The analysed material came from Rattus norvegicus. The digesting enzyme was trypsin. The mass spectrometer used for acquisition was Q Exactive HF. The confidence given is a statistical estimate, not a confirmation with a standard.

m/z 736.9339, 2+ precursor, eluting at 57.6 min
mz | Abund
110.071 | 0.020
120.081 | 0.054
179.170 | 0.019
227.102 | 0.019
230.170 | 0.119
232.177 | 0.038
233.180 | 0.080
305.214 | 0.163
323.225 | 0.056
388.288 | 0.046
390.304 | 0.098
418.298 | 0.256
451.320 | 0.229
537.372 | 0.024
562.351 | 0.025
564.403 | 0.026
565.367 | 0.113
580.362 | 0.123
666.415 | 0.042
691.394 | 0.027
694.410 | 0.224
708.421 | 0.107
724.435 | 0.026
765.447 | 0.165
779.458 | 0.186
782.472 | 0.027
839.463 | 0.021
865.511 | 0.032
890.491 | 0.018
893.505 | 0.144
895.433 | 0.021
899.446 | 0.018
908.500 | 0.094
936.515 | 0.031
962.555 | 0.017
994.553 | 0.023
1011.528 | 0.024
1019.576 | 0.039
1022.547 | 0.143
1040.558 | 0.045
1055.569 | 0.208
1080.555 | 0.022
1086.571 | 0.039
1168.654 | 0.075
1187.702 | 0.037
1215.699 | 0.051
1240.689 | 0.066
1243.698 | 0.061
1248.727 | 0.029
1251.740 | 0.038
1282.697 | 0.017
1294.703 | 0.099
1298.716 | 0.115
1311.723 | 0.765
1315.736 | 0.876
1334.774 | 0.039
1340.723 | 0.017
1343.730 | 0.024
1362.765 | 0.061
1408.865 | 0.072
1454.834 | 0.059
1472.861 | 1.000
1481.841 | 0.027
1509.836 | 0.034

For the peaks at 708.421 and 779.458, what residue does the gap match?
With a residue mass of 71.037, alanine (A) matches the gap of 71.037.

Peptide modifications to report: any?
Yes, it has a TMTpro tag on the N-terminus and a TMTpro tag on K7.

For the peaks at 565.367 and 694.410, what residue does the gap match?
Taking the difference yields 129.043, in agreement with glutamate (E), residue mass 129.043.

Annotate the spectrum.
m/z 451.320: y1 +K(+304.21)
m/z 580.362: y2 +E
m/z 708.421: y3 +Q
m/z 779.458: y4 +A
m/z 908.500: y5 +E
m/z 1055.569: y6 +F
m/z 418.298: b1 +(+304.21)-L
m/z 565.367: b2 +F
m/z 694.410: b3 +E
m/z 765.447: b4 +A
m/z 893.505: b5 +Q
m/z 1022.547: b6 +E
m/z 562.351: y2-H2O
m/z 691.394: y3-NH3
m/z 890.491: y5-H2O
m/z 390.304: a1
m/z 537.372: a2
m/z 666.415: a3
m/z 865.511: a5
m/z 994.553: a6
m/z 1472.861: parent
m/z 120.081: immonium F
m/z 305.214: intact tag

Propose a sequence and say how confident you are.
(+304.21)-LFEAQEK(+304.21)
Reliability: confident, 99%
Other candidates: none in contention

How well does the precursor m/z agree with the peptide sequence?
The expected m/z is 736.9339, making the error 0.0 ppm.